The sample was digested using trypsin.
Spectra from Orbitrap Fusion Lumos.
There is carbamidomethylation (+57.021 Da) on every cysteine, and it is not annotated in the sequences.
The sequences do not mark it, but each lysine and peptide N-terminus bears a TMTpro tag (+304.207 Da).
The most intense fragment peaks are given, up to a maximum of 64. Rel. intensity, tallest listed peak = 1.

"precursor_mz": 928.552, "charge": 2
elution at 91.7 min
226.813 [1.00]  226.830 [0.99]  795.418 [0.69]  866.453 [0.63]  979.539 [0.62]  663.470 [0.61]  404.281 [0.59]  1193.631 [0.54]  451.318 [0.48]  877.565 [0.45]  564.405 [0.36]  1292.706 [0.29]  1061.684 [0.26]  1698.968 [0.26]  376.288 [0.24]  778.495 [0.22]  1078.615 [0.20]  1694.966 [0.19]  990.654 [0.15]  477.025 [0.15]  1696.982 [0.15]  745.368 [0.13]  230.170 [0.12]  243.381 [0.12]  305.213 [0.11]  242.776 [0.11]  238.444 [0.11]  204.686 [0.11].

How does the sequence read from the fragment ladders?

The uncharged mass of the precursor at m/z 928.552 (2+) is 1855.089 Da.

y ladder from the C-terminus, baseline water + proton = 19.018:
y1 451.318: +432.300 = K(+304.21)
y2 564.405: +113.087 = L/I
y3 663.470: +99.065 = V
y4 778.495: +115.025 = D
y5 877.565: +99.070 = V
y6 990.654: +113.089 = L/I
y7 1061.684: +71.030 = A
What is left from the last y ion to MH+: 794.41 = a stretch of undetermined residues

Reading from the N-terminal end, the b series starts at a proton (1.007):
b1 404.281: +403.274 = V with the terminal +304.21
b 795.418: +391.137 = a stretch of undetermined residues
b 866.453: +71.035 = A
b 979.539: +113.086 = L/I
b 1078.615: +99.076 = V
b 1193.631: +115.016 = D
b 1292.706: +99.075 = V
What is left from the last b ion to MH+ less water: 545.38 = possibly K(+304.21) + L/I

So far the sequence reads V[391.137 Da]ALVDVLK, with masses in place of the unread parts. Leu and Ile weigh the same, so both are written L.

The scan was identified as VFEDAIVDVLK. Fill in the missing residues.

FED accounts for the 391.137 gap (calc. 391.138).
Calculated mass 1855.095 Da; observed 1855.089 Da.

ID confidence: 99%
Matched peaks: 305.213: intact tag, 376.288: a1, 404.281: b1, 451.318: y1, 564.405: y2, 663.470: y3, 778.495: y4, 795.418: b4, 866.453: b5, 877.565: y5, 979.539: b6, 990.654: y6, 1061.684: y7, 1078.615: b7, 1193.631: b8, 1292.706: b9